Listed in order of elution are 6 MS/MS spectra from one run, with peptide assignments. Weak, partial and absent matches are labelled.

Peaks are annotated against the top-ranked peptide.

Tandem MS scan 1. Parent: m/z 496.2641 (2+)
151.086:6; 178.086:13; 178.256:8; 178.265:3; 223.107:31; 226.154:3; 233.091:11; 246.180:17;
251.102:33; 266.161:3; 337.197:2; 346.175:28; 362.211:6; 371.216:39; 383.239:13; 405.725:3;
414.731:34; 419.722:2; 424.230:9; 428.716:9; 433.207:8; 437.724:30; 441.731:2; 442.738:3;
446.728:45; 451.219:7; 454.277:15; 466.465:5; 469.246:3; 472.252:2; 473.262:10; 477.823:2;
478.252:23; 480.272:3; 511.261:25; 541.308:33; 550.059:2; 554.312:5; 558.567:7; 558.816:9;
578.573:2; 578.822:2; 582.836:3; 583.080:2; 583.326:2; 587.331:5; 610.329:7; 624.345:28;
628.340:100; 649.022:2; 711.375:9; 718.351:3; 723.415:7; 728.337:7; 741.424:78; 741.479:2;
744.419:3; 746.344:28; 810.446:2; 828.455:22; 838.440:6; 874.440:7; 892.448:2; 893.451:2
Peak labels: y2 +KV at 246.180, y3 +H at 383.239, y4 +A at 454.277, y5 +S at 541.308, y6 +S at 628.340, y7 +L at 741.424, y7^2 at 371.216, y8 +S at 828.455, y8^2 at 414.731, b2 +YS at 251.102, b4 +LS at 451.219, b7 +SAH at 746.344, b8 +K at 874.440, b8^2 at 437.724, y6-H2O at 610.329, y7-H2O at 723.415, y7-H2O^2 at 362.211, y8-H2O at 810.446, y8-H2O^2 at 405.725, b2-H2O at 233.091, b3-H2O at 346.175, b4-H2O at 433.207, b7-H2O at 728.337, b8-H2O^2 at 428.716, a2 at 223.107, a7 at 718.351, int(HK) at 266.161, int(AHK) at 337.197, int(SAHK) at 424.230
Candidates:
1) YSLSSAHKV 99%
Molecular formula: C44H70N12O14
Neutral mass: 990.514 Da
Residues the ladder does not order: none

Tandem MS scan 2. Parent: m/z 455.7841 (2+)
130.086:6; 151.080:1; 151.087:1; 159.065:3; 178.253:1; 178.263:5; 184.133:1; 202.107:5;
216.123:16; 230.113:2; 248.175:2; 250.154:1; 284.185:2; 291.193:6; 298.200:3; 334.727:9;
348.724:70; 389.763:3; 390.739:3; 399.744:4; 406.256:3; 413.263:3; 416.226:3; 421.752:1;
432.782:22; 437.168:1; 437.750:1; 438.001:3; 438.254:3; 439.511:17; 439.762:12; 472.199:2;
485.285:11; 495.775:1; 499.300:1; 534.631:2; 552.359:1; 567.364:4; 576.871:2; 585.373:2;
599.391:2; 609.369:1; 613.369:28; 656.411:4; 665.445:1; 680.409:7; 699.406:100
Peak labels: b6 at 609.369, b7 +A at 680.409
Candidates:
1) SLLPPTALV 80%
2) something else 20%
Neutral mass: 909.554 Da

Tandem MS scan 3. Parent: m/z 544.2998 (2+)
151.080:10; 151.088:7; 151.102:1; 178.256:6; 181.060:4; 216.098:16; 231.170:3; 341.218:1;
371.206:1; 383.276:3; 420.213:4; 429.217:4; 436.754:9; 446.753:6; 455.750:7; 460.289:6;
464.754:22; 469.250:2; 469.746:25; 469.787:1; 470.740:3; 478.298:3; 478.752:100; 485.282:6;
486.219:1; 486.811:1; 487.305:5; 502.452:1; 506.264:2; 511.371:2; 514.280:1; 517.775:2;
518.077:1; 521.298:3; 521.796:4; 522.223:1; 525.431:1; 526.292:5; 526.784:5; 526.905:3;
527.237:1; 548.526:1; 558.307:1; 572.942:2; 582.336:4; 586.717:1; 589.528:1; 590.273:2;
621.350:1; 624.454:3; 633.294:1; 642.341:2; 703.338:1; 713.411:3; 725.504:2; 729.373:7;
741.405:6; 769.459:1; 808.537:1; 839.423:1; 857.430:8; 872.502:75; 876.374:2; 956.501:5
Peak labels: y2 +VI at 231.170, y4 +M(ox)Q at 506.264, y7 +PRI at 872.502, y7^2 at 436.754, b2 +SQ at 216.098, b4 +PR at 469.250, b5 +I at 582.336, b6 +M(ox) at 729.373, b7 +Q at 857.430, b7^2 at 429.217, b8 +V at 956.501, b8^2 at 478.752, y3-H2O at 341.218, b7-H2O at 839.423, b7-H2O^2 at 420.213, b8-H2O^2 at 469.746, int(PRIM(ox)) at 514.280, int(PRIM(ox)Q) at 642.341, int(PRIM(ox)QV) at 741.405
Candidates:
1) SQPRIM(ox)QVI 99%
Molecular formula: C46H82N14O14S
Neutral mass: 1086.585 Da
Residues the ladder does not order: S1-Q2, P3-R4

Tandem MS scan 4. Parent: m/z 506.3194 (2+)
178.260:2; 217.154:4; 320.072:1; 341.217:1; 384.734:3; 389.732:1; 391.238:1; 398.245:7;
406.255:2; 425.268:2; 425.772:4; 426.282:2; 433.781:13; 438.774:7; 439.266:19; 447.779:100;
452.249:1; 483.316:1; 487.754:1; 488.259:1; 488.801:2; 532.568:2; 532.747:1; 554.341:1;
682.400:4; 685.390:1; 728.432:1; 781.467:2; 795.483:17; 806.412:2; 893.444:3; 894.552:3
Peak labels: y2 +VV at 217.154, b4 at 426.282, b5 +Q at 554.341, b6 +Q at 682.400, b7 +L at 795.483, b7^2 at 398.245, b8 +V at 894.552, b8^2 at 447.779, b7-NH3^2 at 389.732, b8-H2O^2 at 438.774, b8-NH3^2 at 439.266, int(QLV) at 341.217
Candidates:
1) GVLRQQLVV 99%
Molecular formula: C45H82N14O12
Neutral mass: 1010.624 Da
Residues the ladder does not order: G1-R4

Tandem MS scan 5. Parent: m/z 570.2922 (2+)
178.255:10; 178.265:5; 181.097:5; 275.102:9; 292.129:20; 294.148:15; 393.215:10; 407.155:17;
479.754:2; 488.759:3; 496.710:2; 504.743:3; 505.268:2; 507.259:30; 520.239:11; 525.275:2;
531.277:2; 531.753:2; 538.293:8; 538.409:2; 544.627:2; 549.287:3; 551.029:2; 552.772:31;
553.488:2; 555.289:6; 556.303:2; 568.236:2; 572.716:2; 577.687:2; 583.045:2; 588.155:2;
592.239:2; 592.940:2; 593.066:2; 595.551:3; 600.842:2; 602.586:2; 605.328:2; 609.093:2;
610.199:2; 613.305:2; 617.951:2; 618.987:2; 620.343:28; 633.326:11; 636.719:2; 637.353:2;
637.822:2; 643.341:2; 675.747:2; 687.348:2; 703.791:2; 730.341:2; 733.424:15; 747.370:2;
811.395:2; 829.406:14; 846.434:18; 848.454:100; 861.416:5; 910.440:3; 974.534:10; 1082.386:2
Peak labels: y2 +KM(ox) at 294.148, y3 +V at 393.215, y4 +N at 507.259, y5 +L at 620.343, y6 +L at 733.424, y7 +D at 848.454, y8^2 +Q at 488.759, b2 +YQ at 292.129, b3 +D at 407.155, b4 +L at 520.239, b5 +L at 633.326, b6 +N at 747.370, b7 +V at 846.434, b8 +K at 974.534, y8-H2O^2 at 479.754, b2-NH3 at 275.102, b6-NH3 at 730.341, b7-NH3 at 829.406, a5 at 605.328, prec-CH4SO^2 at 538.293
Candidates:
1) YQDLLNVKM(ox) 99%
Molecular formula: C50H82N12O16S
Neutral mass: 1138.570 Da
Residues the ladder does not order: none

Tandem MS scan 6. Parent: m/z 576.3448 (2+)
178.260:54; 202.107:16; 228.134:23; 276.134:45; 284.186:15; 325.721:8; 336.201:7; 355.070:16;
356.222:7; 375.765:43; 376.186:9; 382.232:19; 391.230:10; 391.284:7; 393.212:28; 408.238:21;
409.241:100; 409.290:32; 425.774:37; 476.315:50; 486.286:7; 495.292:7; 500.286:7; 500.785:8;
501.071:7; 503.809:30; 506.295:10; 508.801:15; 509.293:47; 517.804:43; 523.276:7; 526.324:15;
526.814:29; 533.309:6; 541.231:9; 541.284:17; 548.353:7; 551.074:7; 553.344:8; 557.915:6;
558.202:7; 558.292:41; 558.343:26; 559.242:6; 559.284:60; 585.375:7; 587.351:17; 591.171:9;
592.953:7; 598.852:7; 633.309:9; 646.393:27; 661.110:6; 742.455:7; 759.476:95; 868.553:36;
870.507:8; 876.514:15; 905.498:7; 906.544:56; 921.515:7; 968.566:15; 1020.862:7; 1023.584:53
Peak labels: y3 +FQV at 393.212, y4 +I at 506.295, y7 +KEL at 876.514, y8 +F at 1023.584, b4 at 533.309, b5 +L at 646.393, b6 +I at 759.476, b7 +F at 906.544, b8^2 +Q at 517.804, y2-H2O at 228.134, y3-NH3 at 376.186, b6-NH3 at 742.455, b8-H2O^2 at 508.801, b8-NH3^2 at 509.293
Candidates:
1) KFKELIFQV 99%
Molecular formula: C57H90N12O13
Neutral mass: 1150.675 Da
Residues the ladder does not order: K3-E4

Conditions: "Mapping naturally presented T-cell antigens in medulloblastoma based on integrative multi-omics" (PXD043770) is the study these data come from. Organism of origin: Homo sapiens. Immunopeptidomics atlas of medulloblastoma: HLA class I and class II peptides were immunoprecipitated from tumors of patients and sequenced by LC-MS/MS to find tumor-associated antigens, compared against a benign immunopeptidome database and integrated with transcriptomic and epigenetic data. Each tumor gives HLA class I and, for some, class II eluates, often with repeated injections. Conditions of this sample: material: brain tumor tissue; clinical group: medulloblastoma; extract: HLA class I immunoprecipitation (W6/32). No protease digestion was performed before the peptides were measured. Instrument and fragmentation method: Orbitrap Fusion Lumos, CID.